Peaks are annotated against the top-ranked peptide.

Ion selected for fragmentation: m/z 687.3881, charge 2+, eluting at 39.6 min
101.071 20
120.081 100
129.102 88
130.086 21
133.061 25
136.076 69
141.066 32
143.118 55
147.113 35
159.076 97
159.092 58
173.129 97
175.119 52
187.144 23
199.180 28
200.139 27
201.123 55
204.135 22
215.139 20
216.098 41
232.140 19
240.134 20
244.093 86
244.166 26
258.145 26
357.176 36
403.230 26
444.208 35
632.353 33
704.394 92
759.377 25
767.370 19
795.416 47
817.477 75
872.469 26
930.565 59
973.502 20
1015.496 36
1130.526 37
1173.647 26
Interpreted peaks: 129.102 y1-H2O | 130.086 y1-NH3 | 147.113 y1 | 173.129 a2 | 200.139 y2-H2O | 201.123 b2 | 240.134 b3-H2O | 258.145 b3 | 357.176 int. LGE[Carbamidomethyl] | 403.230 y4 | 444.208 b4 | 704.394 y7 | 817.477 y8 | 930.565 y9 | 1173.647 y11
Sequence: SLGE[Carbamidomethyl]LISTLNAAK, good
PTMs: carbamidomethylation on E4
Mass error: +4.0 ppm
Matched intensity: 41%
Bonds covered: 7 of 12
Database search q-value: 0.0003
Protein match: Triosephosphate isomerase (TPI1, F6TZS9)
Position in protein: 58-70
Precursor neutral mass: 1372.762 Da
Order not fixed by the main ion series: S1-L2, S7-L9, N10-A12

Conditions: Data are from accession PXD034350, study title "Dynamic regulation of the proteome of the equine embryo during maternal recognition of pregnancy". Sample: Equus caballus. Experimental condition: material: embryo (conceptus). Digestion enzyme: trypsin. Measured on Q Exactive HF (HCD).